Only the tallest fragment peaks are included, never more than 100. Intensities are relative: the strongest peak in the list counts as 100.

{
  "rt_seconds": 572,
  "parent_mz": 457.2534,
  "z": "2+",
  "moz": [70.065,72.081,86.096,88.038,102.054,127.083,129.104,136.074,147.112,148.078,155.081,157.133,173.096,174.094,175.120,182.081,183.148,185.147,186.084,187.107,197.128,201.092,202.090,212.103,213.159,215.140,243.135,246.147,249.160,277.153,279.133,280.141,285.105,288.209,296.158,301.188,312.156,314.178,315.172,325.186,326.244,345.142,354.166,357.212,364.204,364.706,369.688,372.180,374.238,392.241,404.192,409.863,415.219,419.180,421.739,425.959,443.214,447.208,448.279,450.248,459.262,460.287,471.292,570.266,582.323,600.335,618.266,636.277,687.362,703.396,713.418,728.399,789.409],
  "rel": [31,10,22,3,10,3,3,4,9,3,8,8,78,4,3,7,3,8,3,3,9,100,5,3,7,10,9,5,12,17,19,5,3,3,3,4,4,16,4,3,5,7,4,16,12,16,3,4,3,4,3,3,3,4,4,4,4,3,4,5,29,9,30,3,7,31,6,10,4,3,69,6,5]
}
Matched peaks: y1 +K 147.11, y3 +NL 374.24, y4 +P 471.29, y5 +E 600.34, y6 +I 713.42, y6++ 357.21, y7++ +E 421.74, b4 443.21, y5-H2O 582.32, b3-H2O 296.16, a4 415.22, int PNL 325.19, immonium P 70.07, immonium L/I 86.10, immonium E 102.05
Assignment: AEIEPNLK [99%]
Elemental formula: C40H68N10O14
Intensity explained: 31%
Protein match: Ketol-acid reductoisomerase (NADP(+)) (ilvC, G4STI0)
Organism: Methylotuvimicrobium alcaliphilum
Order not fixed by the main ion series: N6-L7

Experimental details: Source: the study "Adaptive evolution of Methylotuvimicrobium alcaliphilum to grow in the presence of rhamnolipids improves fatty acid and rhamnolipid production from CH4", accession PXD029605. Sample species: Methylotuvimicrobium alcaliphilum 20Z. The sample: material: cells; medium: Pi medium with methane. Protease: trypsin. Note that the instrument was 6550 iFunnel Q-TOF LC/MS.